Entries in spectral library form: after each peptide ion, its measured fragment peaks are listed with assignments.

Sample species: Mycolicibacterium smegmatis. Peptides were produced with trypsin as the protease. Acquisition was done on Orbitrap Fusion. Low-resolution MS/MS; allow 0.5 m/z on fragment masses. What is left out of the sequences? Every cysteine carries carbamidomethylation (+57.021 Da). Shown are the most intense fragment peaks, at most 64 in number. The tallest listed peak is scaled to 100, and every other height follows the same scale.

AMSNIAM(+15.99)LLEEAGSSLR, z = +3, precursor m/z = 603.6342
127.16  34 / 130.07  16 / 138.09  8
155.14  7 / 159.01  11 / 173.07  9
175.11  68 <y1> / 186.14  7 / 199.21  9
201.16  8 / 202.13  14 / 203.05  9
215.11  10 / 219.06  9 / 227.18  8
233.14  7 / 240.31  6 / 241.12  13
243.14  10 / 259.17  11 / 271.23  9 <y2-NH3>
286.89  11 / 288.22  11 <y2> / 315.14  10
332.25  17 / 342.39  7 / 358.15  8
368.16  13 / 369.11  9 / 375.31  17 <y3>
386.28  10 / 392.21  6 / 445.26  12 <y4-NH3>
462.24  23 <y4> / 472.23  9 <b9-H2O²⁺ or y9-H2O²⁺> / 480.25  7
517.23  14 <b5> / 518.39  7 / 519.34  100 <y5>
520.33  18 <y5 iso1> / 533.21  8 / 534.33  7
547.23  8 / 571.38  9 / 583.45  6
588.19  11 <b6> / 590.33  69 <y6> / 591.38  10 <y6 iso1>
645.29  11 / 671.35  7 / 701.23  8
718.48  11 / 719.43  54 <y7> / 720.42  13 <y7 iso1>
735.38  22 <b7> / 758.52  7 / 813.41  6
830.36  18 / 831.46  14 / 848.43  85 <y8 or b8>
849.38  33 / 961.55  24 <y9 or b9> / 962.61  9
1074.70  8 <y10>
Assignment confidence: fairly high

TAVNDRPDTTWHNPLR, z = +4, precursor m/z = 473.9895
129.11  10 / 130.24  29 / 132.15  9
143.11  37 / 145.15  100 <a2> / 147.00  16
155.07  9 <b2-H2O> / 157.10  17 <y1-H2O> / 158.05  9
159.06  64 <imm. W> / 160.08  26 / 170.96  9
173.08  33 <b2> / 175.08  58 <y1> / 185.15  22
187.12  16 / 191.07  13 / 203.11  10
211.23  11 / 233.13  11 / 234.29  10
246.18  15 / 252.11  18 / 260.22  12
318.79  44 <y5²⁺> / 325.24  15 / 349.37  9
363.24  10 / 385.26  81 <y3> / 386.20  13
413.02  11 / 450.87  13 / 456.99  15
465.29  13 / 482.19  19 / 499.28  64 <y4>
500.27  21 <y4 iso1> / 503.31  29 / 531.38  10
541.33  16 / 554.21  14 / 574.59  25 <y14³⁺>
598.06  25 / 617.33  17 / 619.68  19
625.36  21 / 632.39  31 / 636.38  43 <y5>
637.40  22 <y5 iso1> / 697.28  26 / 698.33  14
699.37  13 / 730.38  14 / 731.44  10
745.43  21 / 746.44  10 / 754.96  11
811.61  27 <y13²⁺> / 812.35  17 / 822.47  11 <y6>
823.41  10 / 899.49  16 / 970.38  10 <b9>
1085.55  17
Assignment confidence: high

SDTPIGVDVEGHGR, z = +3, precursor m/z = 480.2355
129.18  100 / 130.14  35 / 147.13  26
157.06  37 <y1-H2O> / 159.04  22 / 169.13  35
171.09  18 / 173.14  14 / 175.14  52 <y1>
183.14  100 / 184.13  14 / 185.18  74
186.18  17 / 187.15  19 / 197.18  23
203.07  41 <b2> / 211.16  26 / 213.23  29
214.30  22 / 230.18  39 / 231.13  21
232.17  63 <y2> / 248.11  23 / 258.17  24
269.10  23 / 272.16  51 / 286.15  17 <b3-H2O or b6²⁺>
294.18  30 / 329.22  24 / 330.11  32
341.14  17 / 347.22  45 <y10³⁺> / 365.21  19
372.13  20 / 400.27  17 / 401.48  17
426.23  47 <y4> / 436.01  25 / 446.20  53
471.58  45 / 488.50  27 / 530.32  22
543.41  60 / 545.37  49 / 551.51  22
555.32  42 <y5> / 556.25  23 / 565.97  48
614.28  24 / 615.35  25 / 618.37  22
620.36  14 / 647.37  18 / 654.40  25 <y6>
685.39  68 / 730.38  28 / 747.43  20
749.38  17 / 769.34  30 <y7> / 770.49  14 <y7 iso1>
901.45  19 / 925.50  36 <y9> / 926.51  18 <y9 iso1>
1038.58  16 <y10>
Assignment confidence: high

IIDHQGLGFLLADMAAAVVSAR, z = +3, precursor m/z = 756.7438
120.23  7 <imm. F> / 136.05  10 / 157.04  9 <y1-H2O>
171.13  8 / 173.09  12 / 175.10  15 <y1>
185.21  13 / 187.14  8 / 199.16  11 <a2>
201.12  19 / 213.15  22 / 245.14  9
251.11  27 / 274.05  11 / 279.14  50
296.11  7 / 300.20  8 / 314.11  21
330.23  23 / 333.18  8 <y3> / 348.17  13
354.87  7 / 362.15  100 / 380.13  71
416.73  10 / 432.18  9 <y4> / 433.19  33
443.23  18 / 451.21  18 / 461.22  77 <b4-H2O>
475.23  11 / 479.11  21 <b4> / 493.21  9
529.24  7 / 531.43  10 <y5 or y11²⁺> / 534.19  7
546.38  7 / 548.23  7 <b10²⁺> / 564.28  11
574.29  13 / 592.39  11 / 602.47  21 <y6>
603.50  8 <y6 iso1> / 663.27  13 / 664.22  9
665.44  7 / 673.45  27 <y7> / 674.37  13 <y7 iso1>
697.72  8 <b13²⁺> / 707.21  7 / 744.47  28 <y8>
745.34  10 <y8 iso1> / 790.61  10 / 834.43  10 <b8>
847.81  8 / 868.41  9 / 875.51  11 <y9>
981.50  16 <b9> / 982.53  9 <b9 iso1> / 990.47  11 <y10>
991.51  12 / 1061.55  9 <y11> / 1094.69  13 <b10>
1095.66  11 <b10 iso1>
Assignment confidence: high